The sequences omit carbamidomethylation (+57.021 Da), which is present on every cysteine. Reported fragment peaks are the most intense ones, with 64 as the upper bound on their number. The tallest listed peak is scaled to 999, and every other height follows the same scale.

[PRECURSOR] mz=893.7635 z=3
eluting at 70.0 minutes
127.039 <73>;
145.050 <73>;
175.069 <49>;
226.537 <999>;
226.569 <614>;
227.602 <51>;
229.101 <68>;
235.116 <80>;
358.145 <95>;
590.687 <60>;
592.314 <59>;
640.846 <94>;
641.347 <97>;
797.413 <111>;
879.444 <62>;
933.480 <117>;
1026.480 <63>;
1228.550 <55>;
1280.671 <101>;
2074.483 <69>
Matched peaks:
933.480 y8
592.314 y10(2+) +HL
1280.671 y11 +P
640.846 y11(2+)
797.413 y14(2+) +PTD
641.347 y11(2+) M+1
Proposed sequence: TAPMEVEAQEPTDPHLAVTLENMR (60%)
Neutral mass: 2678.269 Da

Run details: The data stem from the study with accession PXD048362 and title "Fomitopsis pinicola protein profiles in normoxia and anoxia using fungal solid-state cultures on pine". The sample analysed here came from Fomitopsis pinicola. Protease used: trypsin. Spectra were acquired on Orbitrap Exploris 480.